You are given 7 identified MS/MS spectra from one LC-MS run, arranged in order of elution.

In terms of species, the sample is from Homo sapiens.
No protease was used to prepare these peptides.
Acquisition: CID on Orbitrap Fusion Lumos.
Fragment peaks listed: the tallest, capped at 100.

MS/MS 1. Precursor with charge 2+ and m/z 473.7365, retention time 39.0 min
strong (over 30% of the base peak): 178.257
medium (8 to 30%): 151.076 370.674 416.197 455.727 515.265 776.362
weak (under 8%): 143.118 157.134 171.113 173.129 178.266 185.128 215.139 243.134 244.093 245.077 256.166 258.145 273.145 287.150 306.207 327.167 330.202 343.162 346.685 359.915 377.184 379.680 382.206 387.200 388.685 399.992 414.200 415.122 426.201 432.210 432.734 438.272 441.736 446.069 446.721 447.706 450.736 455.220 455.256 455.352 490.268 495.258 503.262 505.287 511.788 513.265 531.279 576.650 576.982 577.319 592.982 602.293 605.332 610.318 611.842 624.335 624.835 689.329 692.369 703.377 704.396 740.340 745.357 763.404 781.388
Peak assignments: 416.197 -> y3 +HM[Oxidation]L; 515.265 -> y4 +V; 602.293 -> y5 +S; 689.329 -> y6 +S; 776.362 -> y7 +S; 388.685 -> y7(2+); 171.113 -> b2 +GL; 258.145 -> b3 +S; 432.210 -> b5 +SS; 531.279 -> b6 +V; 215.139 -> y2-64; 379.680 -> y7-18(2+); 327.167 -> b4-18; 414.200 -> b5-18; 513.265 -> b6-18; 143.118 -> a2; 441.736 -> precursor-64(2+)
Peptide: GLSSSVHM[Oxidation]L (confident)

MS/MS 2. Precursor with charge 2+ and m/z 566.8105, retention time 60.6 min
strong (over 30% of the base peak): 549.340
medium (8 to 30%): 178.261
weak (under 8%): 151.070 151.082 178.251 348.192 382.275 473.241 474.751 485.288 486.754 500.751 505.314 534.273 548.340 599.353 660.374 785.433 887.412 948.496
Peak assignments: 599.353 -> y5; 785.433 -> y6 +W; 948.496 -> y7 +Y; 474.751 -> y7(2+); 348.192 -> b3 +ALY; 534.273 -> b4 +W
Peptide: ALYWPLNQK (fairly confident)

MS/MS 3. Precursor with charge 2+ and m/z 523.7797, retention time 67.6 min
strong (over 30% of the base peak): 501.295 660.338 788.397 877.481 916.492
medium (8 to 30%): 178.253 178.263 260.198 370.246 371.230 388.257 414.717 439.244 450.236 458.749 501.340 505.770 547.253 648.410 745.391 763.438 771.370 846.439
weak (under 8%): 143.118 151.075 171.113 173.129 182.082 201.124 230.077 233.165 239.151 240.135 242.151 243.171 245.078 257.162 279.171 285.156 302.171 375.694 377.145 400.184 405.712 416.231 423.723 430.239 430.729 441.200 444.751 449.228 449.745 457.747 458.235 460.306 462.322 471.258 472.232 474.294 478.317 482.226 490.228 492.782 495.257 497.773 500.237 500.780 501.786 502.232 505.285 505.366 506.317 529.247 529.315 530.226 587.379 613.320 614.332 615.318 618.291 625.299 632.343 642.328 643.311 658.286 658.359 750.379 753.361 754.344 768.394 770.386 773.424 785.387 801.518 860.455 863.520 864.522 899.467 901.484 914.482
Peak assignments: 279.171 -> y2 +FL; 416.231 -> y3 +H; 529.315 -> y4 +I; 658.359 -> y5 +E; 745.391 -> y6 +S; 846.439 -> y7 +T; 423.723 -> y7(2+); 201.124 -> b2 +SL; 302.171 -> b3 +T; 768.394 -> b7; 458.235 -> b8(2+) +F; 414.717 -> y7-18(2+); 471.258 -> y8-18(2+); 500.237 -> b5-18; 613.320 -> b6-18; 750.379 -> b7-18; 375.694 -> b7-18(2+); 449.228 -> b8-18(2+); 173.129 -> a2
Peptide: SLTSEIHFL (fairly confident)
Another precursor seems to contribute: GLNDFIQKI (2+), giving 171.113 -> b2; 260.198 -> y2; 285.156 -> b3; 388.257 -> y3; 400.184 -> b4; 501.340 -> y4; 547.253 -> b5; 648.410 -> y5; 660.338 -> b6; 763.438 -> y6; 788.397 -> b7; 877.481 -> y7; 916.492 -> b8

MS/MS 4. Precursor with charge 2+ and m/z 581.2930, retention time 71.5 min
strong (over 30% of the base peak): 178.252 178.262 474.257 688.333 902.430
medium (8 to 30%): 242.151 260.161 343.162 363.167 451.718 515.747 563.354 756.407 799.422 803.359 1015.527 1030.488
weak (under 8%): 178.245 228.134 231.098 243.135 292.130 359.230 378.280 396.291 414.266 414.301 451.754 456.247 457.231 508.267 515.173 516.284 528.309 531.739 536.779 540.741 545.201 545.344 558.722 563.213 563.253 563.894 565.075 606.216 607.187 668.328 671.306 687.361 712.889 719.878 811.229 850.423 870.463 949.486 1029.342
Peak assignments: 260.161 -> y2 +QL; 359.230 -> y3 +V; 474.257 -> y4 +D; 799.422 -> y7 +PDI; 870.463 -> y8 +A; 292.130 -> b2 +YQ; 363.167 -> b3 +A; 688.333 -> b6 +PDI; 803.359 -> b7 +D; 902.430 -> b8 +V; 1030.488 -> b9 +Q; 242.151 -> y2-18; 243.135 -> y2-17; 456.247 -> y4-18; 457.231 -> y4-17; 671.306 -> b6-17; 228.134 -> VQ internal; 343.162 -> DVQ internal; 668.328 -> PDIDVQ internal
Peptide: YQAPDIDVQL (confident)

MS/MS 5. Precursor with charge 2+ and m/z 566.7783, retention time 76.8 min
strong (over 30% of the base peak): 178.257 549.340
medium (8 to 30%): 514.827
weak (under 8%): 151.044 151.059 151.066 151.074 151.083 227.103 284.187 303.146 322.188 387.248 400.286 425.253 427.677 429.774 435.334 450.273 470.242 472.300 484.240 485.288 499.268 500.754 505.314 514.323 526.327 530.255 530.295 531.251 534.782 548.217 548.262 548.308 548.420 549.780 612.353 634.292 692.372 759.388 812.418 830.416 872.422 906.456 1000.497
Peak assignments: 303.146 -> y2 +HF; 499.268 -> y4 +PV; 612.353 -> y5 +L; 759.388 -> y6 +M[Oxidation]; 906.456 -> y7 +F; 227.103 -> b2 +PE; 634.292 -> b5 +FM[Oxidation]L; 830.416 -> b7 +PV; 484.240 -> b8(2+) +H; 534.782 -> precursor-64(2+)
Peptide: PEFM[Oxidation]LPVHF (fairly confident) / PEYMLPVHF (doubtful)
More than one peptide fits the precursor and some of the fragments.

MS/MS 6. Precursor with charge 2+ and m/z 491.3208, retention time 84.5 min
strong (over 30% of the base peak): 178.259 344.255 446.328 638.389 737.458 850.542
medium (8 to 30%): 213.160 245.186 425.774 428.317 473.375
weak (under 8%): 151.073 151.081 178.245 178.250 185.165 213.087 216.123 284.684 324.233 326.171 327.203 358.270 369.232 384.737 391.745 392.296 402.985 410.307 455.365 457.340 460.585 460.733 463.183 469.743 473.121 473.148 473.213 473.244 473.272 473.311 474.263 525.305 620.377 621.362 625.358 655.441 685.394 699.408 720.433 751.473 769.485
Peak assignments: 245.186 -> y2 +LL; 344.255 -> y3 +V; 457.340 -> y4 +I; 655.441 -> y6 +PT; 769.485 -> y7 +N; 213.160 -> b2 +IV; 327.203 -> b3 +N; 525.305 -> b5 +PT; 638.389 -> b6 +I; 737.458 -> b7 +V; 850.542 -> b8 +L; 751.473 -> y7-18; 620.377 -> b6-18; 621.362 -> b6-17; 720.433 -> b7-17; 185.165 -> a2
Peptide: IVNPTIVLL (confident)

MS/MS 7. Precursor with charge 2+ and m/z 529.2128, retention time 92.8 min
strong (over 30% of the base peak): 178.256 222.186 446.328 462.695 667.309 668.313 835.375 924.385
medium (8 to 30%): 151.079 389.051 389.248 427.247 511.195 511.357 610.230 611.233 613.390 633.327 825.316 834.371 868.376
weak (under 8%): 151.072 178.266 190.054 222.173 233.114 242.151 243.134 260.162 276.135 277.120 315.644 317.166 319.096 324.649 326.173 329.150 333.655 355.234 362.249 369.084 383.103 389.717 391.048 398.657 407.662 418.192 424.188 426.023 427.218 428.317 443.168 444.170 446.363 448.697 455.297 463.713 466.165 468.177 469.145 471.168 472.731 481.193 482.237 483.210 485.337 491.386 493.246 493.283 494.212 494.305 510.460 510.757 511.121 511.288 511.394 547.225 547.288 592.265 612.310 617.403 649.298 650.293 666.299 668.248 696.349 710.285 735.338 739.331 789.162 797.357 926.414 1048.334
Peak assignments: 233.114 -> y2 +VD; 592.265 -> y5 +PFD; 739.331 -> y6 +F; 868.376 -> y7 +E; 190.054 -> b1 +[Acetyl]-M[Oxidation]; 319.096 -> b2 +E; 466.165 -> b3 +F; 710.285 -> b5 +PF; 825.316 -> b6 +D; 924.385 -> b7 +V
Peptide: [Acetyl]-M[Oxidation]EFPFDVD (fairly confident)